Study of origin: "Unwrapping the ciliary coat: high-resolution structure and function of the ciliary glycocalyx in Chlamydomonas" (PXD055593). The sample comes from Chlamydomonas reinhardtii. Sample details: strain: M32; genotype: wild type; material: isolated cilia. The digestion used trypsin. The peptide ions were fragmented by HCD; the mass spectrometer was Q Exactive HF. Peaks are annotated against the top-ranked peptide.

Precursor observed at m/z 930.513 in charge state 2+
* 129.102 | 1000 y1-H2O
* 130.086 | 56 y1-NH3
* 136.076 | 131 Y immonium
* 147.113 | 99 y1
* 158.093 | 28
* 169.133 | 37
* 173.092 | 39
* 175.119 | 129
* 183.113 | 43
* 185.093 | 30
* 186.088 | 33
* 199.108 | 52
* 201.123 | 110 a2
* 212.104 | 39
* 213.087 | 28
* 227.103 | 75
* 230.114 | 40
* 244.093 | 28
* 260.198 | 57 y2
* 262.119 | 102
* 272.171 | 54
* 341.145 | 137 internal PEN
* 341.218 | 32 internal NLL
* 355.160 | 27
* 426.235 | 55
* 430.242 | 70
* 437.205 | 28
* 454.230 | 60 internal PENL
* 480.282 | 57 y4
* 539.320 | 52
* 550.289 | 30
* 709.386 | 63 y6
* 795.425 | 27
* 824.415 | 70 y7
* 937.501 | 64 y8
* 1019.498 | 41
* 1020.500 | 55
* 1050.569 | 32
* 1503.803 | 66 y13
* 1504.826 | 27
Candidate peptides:
#1 DLKPENLLLDTQGYIK	0.99
Modifications: none
Chemical formula: C84H138N20O27
Share of listed intensity explained: 63%
Bond coverage: 7 of 15
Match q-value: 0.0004
Protein: cGMP-dependent protein kinase (CPKG1, Q695H0)
Protein positions: 827-842
Species: Chlamydomonas reinhardtii
Measured neutral mass: 1859.011 Da
Order not shown by the fragments: D1-K3, P4-L8, T11-Q12, G13-Y14